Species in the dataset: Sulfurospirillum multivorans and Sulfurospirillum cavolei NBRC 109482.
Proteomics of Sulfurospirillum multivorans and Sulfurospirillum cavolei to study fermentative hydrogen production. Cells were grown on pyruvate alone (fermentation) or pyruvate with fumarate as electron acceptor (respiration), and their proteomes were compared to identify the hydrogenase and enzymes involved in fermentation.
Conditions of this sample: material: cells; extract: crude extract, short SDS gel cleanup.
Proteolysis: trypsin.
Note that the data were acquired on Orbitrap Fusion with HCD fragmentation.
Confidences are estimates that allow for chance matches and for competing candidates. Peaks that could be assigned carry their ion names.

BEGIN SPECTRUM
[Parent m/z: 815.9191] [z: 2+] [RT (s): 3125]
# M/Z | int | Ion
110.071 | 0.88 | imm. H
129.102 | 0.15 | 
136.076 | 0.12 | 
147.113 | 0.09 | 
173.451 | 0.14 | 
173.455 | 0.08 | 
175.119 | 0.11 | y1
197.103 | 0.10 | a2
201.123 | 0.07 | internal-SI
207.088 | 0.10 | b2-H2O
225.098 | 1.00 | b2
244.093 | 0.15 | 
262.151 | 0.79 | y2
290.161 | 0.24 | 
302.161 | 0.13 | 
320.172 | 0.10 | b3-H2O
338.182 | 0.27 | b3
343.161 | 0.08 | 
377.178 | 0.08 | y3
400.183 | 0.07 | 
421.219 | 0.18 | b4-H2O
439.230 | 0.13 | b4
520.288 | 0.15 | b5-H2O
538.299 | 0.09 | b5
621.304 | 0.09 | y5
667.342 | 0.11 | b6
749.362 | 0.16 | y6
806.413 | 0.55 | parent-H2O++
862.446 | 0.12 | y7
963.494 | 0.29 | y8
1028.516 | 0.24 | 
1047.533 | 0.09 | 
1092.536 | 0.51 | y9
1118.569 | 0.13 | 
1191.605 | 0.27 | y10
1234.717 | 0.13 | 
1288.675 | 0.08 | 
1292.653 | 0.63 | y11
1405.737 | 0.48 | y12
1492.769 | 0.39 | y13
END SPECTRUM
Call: HSITVETLQMIDSR picked at isotope +1
Match probability: 90%
Modifications: none | Matched intensity: 80% | Residues whose order the peaks leave open: M10-I11